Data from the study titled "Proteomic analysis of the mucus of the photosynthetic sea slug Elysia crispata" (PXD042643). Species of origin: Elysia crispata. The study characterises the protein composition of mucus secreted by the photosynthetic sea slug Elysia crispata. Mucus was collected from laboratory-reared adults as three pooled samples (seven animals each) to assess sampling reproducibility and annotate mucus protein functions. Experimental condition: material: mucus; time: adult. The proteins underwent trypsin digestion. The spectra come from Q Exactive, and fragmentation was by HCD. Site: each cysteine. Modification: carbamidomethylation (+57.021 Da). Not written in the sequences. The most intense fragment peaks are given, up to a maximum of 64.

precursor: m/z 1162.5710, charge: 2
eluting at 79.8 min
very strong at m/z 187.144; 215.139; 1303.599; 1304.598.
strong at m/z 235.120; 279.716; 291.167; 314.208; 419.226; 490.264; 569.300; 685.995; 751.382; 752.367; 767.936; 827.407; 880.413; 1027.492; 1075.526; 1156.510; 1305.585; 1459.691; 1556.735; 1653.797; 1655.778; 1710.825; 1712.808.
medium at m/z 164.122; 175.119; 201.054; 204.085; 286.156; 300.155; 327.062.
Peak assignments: y3 +GSK = 291.167 | y4 +Q = 419.226 | y5 +A = 490.264 | y7 +NF = 751.382 | y8 +E = 880.413 | y9 +F = 1027.492 | y11 +FE = 1303.599 | y13 +GV = 1459.691 | y14 +P = 1556.735 | y15 +P = 1653.797 | y15(2+) = 827.407 | y16 +G = 1710.825 | b2 +TI = 215.139 | b3 +V = 314.208 | a2 = 187.144 | int VW = 286.156 | y11+i = 1304.598
Proposed sequence: TIVWNGPPGVFEFENFAQGSK
ID confidence: 0.99
Modified residues: none | Calculated monoisotopic mass: 2323.1273 Da | Mass error: +0.0 ppm | Intensity explained: 66% | Bonds covered: 13 of 20 | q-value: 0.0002 | Protein: Phosphoglycerate kinase (RRG08_041089, A0AAE0Y4H2) | Organism: Elysia crispata | Residues whose order the peaks leave open: T1-I2, W4-N5, G9-V10, F11-E12, N15-F16, G19-K21